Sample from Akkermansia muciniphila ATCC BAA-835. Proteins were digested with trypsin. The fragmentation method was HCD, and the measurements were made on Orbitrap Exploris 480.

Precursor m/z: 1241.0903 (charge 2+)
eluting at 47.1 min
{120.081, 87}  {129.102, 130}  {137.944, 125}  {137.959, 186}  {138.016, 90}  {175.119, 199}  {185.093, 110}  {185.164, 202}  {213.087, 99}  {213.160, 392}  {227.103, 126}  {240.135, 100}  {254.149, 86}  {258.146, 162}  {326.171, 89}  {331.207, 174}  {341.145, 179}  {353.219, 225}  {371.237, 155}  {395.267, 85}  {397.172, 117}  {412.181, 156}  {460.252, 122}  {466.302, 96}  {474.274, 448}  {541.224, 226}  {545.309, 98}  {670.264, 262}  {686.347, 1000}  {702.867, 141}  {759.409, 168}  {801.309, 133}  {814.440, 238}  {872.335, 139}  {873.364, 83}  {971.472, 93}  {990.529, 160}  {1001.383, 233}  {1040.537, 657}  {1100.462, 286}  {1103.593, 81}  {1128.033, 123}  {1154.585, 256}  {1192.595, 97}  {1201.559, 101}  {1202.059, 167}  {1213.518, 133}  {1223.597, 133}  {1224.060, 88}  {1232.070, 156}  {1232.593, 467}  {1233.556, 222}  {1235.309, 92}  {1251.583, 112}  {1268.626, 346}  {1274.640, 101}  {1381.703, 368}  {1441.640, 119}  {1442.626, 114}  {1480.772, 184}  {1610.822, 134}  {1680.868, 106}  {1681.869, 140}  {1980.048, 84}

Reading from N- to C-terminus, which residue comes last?
Arginine, symbol R.

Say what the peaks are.
175.12: y1 | 331.21: y3 | 460.25: y4 | 686.35: y6 | 814.44: y7 | 1040.54: y9 | 1154.59: y10 | 1268.63: y11 | 1381.70: y12 | 1480.77: y13 | 1680.87: y15 | 1128.03: y20(2+) | 227.10: b2 | 341.15: b3 | 412.18: b4 | 541.22: b5 | 670.26: b6 | 801.31: b7 | 872.34: b8 | 1001.38: b9 | 1100.46: b10 | 1441.64: b13 | 1251.58: y11-NH3 | 1232.07: precursor-H2O(2+) | 185.16: int VL-CO | 213.16: int VL | 240.14: int EK-H2O | 258.15: int EK | 1681.87: y15 isotope

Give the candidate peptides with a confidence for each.
PENAEEMAEVLNNPEKPEEGVR [0.99]

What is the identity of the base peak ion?
m/z 686.347 is assigned as y6, that is, the last 6 residues (PEEGVR), charge 1+.

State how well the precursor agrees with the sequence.
With a calculated m/z of 1241.0817, the error comes to +6.9 ppm.

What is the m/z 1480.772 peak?
The identity of the m/z 1480.772 peak is y13: the last 13 residues (VLNNPEKPEEGVR), charge 1+.